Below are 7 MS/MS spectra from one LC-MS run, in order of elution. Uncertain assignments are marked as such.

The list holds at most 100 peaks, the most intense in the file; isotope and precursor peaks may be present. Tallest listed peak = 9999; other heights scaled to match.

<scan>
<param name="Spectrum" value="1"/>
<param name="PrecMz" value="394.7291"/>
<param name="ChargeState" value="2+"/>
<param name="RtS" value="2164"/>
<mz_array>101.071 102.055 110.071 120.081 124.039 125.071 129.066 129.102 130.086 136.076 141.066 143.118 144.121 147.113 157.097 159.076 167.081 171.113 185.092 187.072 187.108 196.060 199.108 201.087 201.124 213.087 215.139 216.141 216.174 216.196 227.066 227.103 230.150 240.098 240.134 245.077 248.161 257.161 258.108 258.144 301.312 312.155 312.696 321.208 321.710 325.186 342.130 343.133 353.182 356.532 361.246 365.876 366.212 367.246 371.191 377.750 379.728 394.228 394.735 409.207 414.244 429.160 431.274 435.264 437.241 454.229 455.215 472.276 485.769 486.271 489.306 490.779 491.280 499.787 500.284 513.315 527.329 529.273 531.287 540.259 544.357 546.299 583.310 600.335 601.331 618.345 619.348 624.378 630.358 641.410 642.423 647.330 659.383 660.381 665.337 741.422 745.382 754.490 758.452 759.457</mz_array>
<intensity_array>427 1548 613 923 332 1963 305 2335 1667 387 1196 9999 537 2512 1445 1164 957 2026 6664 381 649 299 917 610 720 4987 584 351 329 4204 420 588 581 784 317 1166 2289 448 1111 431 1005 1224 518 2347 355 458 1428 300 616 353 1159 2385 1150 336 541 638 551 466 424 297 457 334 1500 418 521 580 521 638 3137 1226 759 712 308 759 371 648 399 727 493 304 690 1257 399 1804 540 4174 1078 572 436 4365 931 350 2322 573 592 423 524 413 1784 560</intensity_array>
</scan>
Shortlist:
1) GLEQLTK 95%
Marked peaks: {"147.113": "y1", "248.161": "y2", "361.246": "y3", "489.306": "y4", "618.345": "y5", "171.113": "b2", "129.102": "y1-18", "130.086": "y1-17", "230.150": "y2-18", "472.276": "y4-17", "600.335": "y5-18", "143.118": "a2", "353.182": "internal LEQ-18", "371.191": "internal LEQ", "101.071": "immonium Q", "102.055": "immonium E", "144.121": "a2 isotope", "619.348": "y5 isotope"}
Looks chimeric with: SPEDLPLRQK, charge 3, m/z 394.89; its peaks: b2 185.092, b4 429.160, y3 431.274, y4 544.357, y5 641.410, y6 754.490

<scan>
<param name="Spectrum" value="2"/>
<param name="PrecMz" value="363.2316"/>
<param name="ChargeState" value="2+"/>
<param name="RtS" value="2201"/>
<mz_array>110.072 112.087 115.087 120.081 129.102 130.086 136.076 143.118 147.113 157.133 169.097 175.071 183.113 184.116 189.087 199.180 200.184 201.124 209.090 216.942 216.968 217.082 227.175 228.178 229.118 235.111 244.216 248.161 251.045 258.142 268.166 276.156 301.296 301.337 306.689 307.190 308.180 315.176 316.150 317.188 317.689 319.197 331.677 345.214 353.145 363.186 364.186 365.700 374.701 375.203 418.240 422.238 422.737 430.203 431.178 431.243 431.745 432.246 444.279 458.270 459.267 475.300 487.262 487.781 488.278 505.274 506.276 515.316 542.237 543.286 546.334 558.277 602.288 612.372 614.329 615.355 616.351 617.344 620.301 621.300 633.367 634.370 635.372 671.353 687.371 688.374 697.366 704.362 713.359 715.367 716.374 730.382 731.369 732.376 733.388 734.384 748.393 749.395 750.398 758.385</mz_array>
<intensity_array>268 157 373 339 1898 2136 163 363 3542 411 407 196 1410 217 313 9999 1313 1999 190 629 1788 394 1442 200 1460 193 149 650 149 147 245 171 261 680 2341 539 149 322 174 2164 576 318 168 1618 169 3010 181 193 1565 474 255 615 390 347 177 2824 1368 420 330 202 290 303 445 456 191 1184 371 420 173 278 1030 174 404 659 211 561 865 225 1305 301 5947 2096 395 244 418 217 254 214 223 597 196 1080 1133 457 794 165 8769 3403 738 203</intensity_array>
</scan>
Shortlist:
1) IPAVPTK 90%
Marked peaks: {"147.113": "y1", "248.161": "y2", "345.214": "y3", "444.279": "y4", "515.316": "y5", "612.372": "y6", "306.689": "y6(2+)", "129.102": "y1-18", "130.086": "y1-17", "307.190": "y6(2+) isotope"}
Looks chimeric with: LILDSARATK, charge 3, m/z 363.22; its peaks: b2 227.175, y3 319.197, y4 475.300, y5 546.334, y6 633.367, y7 748.393

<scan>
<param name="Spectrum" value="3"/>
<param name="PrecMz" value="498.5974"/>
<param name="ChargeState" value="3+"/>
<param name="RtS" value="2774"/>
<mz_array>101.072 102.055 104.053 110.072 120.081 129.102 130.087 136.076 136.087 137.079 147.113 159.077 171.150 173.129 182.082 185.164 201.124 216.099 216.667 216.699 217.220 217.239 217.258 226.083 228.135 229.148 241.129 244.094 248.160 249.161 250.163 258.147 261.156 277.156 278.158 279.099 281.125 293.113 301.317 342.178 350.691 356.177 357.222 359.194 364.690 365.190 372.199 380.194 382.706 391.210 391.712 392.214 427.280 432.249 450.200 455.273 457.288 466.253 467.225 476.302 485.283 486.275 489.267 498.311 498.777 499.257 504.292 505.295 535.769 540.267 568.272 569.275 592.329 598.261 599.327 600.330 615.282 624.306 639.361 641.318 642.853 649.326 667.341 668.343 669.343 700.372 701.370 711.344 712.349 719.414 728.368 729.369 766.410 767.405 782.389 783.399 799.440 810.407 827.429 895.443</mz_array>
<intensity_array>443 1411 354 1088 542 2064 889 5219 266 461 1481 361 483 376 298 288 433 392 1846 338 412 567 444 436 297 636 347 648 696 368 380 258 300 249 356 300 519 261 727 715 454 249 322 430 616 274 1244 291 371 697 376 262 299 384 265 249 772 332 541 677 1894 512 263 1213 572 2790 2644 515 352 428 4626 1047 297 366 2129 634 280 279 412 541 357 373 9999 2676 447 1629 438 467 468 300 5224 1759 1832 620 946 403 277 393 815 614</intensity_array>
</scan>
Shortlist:
1) VSGLLEEVAGGFTSK 45%
Marked peaks: {"147.113": "y1", "667.341": "y7", "766.410": "y8", "895.443": "y9", "129.102": "y1-18", "130.087": "y1-17", "649.326": "y7-18", "228.135": "internal VAG", "102.055": "immonium E", "120.081": "immonium F", "668.343": "y7 isotope", "669.343": "y7 2nd isotope"}

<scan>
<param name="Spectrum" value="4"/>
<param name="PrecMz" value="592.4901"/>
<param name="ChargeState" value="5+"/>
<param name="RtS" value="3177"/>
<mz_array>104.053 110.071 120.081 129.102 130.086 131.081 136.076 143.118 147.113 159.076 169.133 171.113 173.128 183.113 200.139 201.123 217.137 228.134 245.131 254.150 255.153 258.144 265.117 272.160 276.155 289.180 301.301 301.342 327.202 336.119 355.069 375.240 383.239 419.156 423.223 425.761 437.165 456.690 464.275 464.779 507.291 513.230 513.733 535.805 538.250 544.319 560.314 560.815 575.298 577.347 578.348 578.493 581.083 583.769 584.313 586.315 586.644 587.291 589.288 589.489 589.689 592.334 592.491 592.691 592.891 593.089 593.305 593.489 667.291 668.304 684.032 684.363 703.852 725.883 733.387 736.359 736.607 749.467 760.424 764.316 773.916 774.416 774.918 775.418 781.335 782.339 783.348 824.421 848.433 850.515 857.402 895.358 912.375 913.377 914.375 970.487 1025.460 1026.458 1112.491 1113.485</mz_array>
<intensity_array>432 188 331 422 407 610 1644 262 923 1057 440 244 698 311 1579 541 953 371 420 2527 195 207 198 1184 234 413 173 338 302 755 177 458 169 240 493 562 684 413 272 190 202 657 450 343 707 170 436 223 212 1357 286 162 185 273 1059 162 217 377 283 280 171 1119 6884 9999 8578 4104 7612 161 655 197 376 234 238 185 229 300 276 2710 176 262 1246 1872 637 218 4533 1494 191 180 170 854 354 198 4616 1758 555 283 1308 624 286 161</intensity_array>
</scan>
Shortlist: no reliable match
Seems to contain ions of: ASLMNEDFEK, charge 2, m/z 592.27; its peaks: y1 147.113, b2 159.076, b3 272.160, y2 276.155, y3 423.223, y4 538.250, y5 667.291, y6 781.335, y7 912.375, y8 1025.460, y9 1112.491

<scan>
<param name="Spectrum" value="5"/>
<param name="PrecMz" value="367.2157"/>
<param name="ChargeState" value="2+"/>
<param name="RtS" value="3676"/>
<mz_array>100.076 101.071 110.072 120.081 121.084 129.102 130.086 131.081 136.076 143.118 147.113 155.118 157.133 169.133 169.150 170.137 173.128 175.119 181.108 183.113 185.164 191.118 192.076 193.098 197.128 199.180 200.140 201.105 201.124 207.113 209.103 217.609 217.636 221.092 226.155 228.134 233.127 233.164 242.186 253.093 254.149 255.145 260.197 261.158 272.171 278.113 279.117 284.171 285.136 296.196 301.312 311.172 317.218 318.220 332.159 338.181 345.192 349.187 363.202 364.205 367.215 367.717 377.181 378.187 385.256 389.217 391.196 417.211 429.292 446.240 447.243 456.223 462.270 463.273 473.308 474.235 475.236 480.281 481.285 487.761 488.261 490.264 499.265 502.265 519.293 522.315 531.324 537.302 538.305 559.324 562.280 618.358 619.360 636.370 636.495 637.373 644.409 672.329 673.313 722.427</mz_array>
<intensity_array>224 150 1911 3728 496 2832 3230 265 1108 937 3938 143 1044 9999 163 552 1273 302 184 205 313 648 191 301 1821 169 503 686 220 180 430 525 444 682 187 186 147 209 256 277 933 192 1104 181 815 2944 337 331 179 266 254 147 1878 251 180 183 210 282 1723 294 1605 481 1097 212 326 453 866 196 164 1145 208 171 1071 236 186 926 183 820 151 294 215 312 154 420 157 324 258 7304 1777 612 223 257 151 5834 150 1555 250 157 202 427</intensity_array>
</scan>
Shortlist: none found

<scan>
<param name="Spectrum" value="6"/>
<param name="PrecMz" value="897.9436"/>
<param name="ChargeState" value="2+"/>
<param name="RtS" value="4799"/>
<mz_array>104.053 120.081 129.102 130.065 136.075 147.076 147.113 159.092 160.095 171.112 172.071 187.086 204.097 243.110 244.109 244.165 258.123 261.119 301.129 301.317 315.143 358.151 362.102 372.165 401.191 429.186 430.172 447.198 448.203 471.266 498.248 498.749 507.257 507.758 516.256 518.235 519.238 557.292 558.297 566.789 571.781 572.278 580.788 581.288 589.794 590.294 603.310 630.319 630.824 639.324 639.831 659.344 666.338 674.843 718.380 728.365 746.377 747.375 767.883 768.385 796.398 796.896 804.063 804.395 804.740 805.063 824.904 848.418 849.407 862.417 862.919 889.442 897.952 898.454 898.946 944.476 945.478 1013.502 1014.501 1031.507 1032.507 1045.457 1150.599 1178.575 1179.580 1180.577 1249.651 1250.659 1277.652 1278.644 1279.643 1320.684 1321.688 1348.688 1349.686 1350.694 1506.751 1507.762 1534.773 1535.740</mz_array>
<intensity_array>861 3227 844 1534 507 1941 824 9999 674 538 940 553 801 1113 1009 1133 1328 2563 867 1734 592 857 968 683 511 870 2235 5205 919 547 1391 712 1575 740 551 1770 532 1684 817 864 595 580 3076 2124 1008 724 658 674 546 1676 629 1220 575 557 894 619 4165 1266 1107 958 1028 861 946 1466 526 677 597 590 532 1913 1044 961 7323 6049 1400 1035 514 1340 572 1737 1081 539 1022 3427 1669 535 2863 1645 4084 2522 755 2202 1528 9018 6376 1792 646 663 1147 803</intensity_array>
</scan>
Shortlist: none found

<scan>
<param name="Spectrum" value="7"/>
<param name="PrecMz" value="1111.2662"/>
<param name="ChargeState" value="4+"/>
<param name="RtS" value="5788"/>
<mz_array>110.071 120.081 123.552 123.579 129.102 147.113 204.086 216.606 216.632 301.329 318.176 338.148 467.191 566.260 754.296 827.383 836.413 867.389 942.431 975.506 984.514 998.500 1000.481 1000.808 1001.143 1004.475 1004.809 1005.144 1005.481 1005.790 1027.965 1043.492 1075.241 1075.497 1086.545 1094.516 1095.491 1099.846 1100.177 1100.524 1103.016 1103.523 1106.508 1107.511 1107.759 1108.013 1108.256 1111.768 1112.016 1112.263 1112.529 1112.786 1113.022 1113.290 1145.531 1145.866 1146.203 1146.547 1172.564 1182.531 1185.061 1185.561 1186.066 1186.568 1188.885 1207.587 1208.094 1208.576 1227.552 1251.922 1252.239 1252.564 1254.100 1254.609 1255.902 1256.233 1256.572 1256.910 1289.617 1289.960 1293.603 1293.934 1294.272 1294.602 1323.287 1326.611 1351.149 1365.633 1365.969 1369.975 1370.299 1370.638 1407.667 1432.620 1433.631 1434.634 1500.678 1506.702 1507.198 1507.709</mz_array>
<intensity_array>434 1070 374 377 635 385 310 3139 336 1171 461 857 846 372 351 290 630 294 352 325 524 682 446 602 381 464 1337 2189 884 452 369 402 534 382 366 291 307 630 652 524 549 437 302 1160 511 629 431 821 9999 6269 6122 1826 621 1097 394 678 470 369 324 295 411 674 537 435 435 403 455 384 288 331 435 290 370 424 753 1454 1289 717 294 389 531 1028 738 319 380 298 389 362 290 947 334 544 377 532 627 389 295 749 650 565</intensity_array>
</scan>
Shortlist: no peptide assigned

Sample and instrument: The sample was taken from Mus musculus. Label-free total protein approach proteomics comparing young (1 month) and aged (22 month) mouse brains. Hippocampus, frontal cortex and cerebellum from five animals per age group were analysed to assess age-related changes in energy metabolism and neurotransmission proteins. Proteolysis: trypsin. The spectra come from Q Exactive HF, and fragmentation was by HCD.